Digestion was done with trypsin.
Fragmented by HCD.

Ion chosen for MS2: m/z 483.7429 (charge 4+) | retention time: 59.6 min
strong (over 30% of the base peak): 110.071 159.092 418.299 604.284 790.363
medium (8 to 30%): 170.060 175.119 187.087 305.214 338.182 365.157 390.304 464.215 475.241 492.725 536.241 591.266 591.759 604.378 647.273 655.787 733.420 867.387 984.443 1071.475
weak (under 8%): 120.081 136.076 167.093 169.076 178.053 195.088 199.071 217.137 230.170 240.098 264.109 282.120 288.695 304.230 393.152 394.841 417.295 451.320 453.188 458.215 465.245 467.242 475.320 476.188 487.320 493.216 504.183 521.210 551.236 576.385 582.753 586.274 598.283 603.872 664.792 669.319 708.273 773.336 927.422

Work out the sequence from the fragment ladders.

Since the precursor at m/z 483.7429 has charge 4+, its neutral mass is 1930.942 Da.

y ladder, read from the C-terminal end, beginning with water plus a proton (19.018):
y1 175.119: +156.101 = R
y2 338.182: +163.063 = Y
y3 475.241: +137.059 = H
y4 604.284: +129.043 = E
y5 790.363: +186.079 = W
y6 927.422: +137.059 = H
y7 984.443: +57.021 = G
y8 1071.475: +87.032 = S
Beyond the last y ion, up to the whole peptide (MH+): 860.47 = an unread stretch

For the b series, read from the N-terminus and start from a proton (1.007):
b1 418.299: +417.292 = L/I with the terminal +304.21
b2 604.378: +186.079 = W
b3 733.420: +129.042 = E

From b 733.420, y 1071.475 and the neutral mass: 128.06 = Q

The peptide comes out as (tmtpro)-LWEQSGHWEHYR, calculated mass 1930.940 Da. Note that the steps do not separate L from I.

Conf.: 99%
Ions assigned:
mz,ion
110.071,imm(H)
136.076,imm(Y)
159.092,imm(W)
167.093,internal-GH-CO
175.119,y1
195.088,internal-GH
264.109,internal-SGH-H2O
282.120,internal-SGH
305.214,whole tag
338.182,y2
390.304,a1
418.299,b1
453.188,internal-HWE
458.215,y3-NH3
464.215,y6^2+
475.241,y3
492.725,y7^2+
536.241,y8^2+
576.385,a2
586.274,y4-H2O
591.266,y9-H2O^2+
591.759,y9-NH3^2+
604.284,y4
604.378,b2
655.787,y10-H2O^2+
664.792,y10^2+
733.420,b3
773.336,y5-NH3
790.363,y5
927.422,y6
984.443,y7
1071.475,y8